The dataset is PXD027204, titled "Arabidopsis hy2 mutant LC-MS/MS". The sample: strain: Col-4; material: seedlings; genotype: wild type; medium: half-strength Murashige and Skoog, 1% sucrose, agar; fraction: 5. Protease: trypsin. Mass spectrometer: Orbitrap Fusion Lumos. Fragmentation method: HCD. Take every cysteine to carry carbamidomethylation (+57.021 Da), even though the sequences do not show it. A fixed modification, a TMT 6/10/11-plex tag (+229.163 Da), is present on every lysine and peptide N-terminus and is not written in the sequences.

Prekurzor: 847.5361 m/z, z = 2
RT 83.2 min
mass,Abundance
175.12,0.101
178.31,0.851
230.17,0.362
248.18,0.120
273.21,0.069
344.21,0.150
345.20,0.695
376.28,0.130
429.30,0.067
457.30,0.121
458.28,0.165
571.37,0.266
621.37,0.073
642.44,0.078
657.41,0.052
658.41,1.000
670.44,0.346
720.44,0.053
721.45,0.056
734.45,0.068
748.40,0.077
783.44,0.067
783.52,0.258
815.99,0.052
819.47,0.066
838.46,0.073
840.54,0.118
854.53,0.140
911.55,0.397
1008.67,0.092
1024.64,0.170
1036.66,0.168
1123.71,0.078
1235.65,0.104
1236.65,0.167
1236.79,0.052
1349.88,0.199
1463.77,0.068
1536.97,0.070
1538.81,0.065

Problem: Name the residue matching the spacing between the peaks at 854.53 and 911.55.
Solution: For a gap of 57.02, the match is glycine (G), with residue mass 57.02.

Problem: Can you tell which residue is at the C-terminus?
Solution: K (lysine).

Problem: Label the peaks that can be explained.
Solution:
658.41 y4
345.20 b1
911.55 y7
230.17 cleaved tag
670.44 b4
571.37 b3
783.52 b5
1349.88 y11
1024.64 y8
1036.66 b8
458.28 b2
854.53 y6
376.28 y1
840.54 b6
1008.67 a8
642.44 a4
1123.71 y9
1236.79 y10

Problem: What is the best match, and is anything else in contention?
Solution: N(deam)ILVIGPVPGQK 0.99

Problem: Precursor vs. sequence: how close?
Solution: The calculated value is m/z 847.5345, and the resulting error is +1.9 ppm.

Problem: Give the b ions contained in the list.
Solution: b1, b2, b3, b4, b5, b6 and b8.